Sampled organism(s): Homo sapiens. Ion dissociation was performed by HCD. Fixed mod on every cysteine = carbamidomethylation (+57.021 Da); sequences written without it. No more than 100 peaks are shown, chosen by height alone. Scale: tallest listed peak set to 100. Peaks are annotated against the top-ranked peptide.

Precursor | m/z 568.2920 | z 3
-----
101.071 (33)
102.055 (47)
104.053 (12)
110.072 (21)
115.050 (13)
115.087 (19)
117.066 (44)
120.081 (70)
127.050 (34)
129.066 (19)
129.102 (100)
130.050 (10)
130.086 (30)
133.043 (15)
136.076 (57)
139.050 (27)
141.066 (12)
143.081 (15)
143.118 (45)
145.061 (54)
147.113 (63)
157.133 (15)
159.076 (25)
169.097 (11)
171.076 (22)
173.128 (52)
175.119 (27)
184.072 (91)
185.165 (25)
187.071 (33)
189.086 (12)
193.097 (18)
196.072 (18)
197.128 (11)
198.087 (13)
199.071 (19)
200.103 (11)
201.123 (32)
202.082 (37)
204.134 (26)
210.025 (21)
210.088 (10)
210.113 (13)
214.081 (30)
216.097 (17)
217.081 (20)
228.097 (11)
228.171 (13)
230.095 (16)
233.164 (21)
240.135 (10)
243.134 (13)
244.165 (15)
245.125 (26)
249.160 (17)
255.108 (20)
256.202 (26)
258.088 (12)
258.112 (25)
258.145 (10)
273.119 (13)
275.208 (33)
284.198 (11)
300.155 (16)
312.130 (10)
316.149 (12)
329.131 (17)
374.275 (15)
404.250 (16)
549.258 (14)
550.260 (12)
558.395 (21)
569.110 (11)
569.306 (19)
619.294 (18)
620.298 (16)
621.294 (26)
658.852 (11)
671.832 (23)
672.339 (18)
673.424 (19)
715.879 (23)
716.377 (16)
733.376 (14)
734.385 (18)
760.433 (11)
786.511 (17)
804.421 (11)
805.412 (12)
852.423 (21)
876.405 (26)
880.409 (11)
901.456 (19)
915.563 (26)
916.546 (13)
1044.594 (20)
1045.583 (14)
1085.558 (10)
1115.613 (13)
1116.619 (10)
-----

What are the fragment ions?
| m/z | ion |
|---|---|
| 147.11 | y1 +K |
| 275.21 | y2 +K |
| 374.28 | y3 +V |
| 558.40 | y5 +AL |
| 673.42 | y6 +D |
| 786.51 | y7 +L |
| 1044.59 | y9 +EQ(+0.98) |
| 658.85 | y13(2+) |
| 715.88 | y15(2+) +GG |
| 145.06 | b2 +GS |
| 202.08 | b3 +G |
| 273.12 | b4 +A |
| 129.10 | y1-H2O |
| 130.09 | y1-NH3 |
| 127.05 | b2-H2O |
| 184.07 | b3-H2O |
| 255.11 | b4-H2O |
| 312.13 | b5-H2O |
| 117.07 | a2 |
| 245.13 | a4 |
| 198.09 | internal-SGA-H2O |
| 216.10 | internal-SGA |
| 284.20 | internal-ALV |
| 300.16 | internal-LDA |
| 102.06 | immonium E |
| 716.38 | y15(2+) isotope |

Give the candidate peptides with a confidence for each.
GSGAGGGGSAEQ(+0.98)LDALVKK (0.99)

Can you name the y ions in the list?
y1, y2, y3, y5, y6, y7, y9, y13 and y15.

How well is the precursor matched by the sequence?
From the calculated m/z, 568.2917, an error of +0.5 ppm follows.

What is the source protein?
Glutaredoxin-related protein 5, mitochondrial (GLRX5, Q86SX6), residues 33 to 51.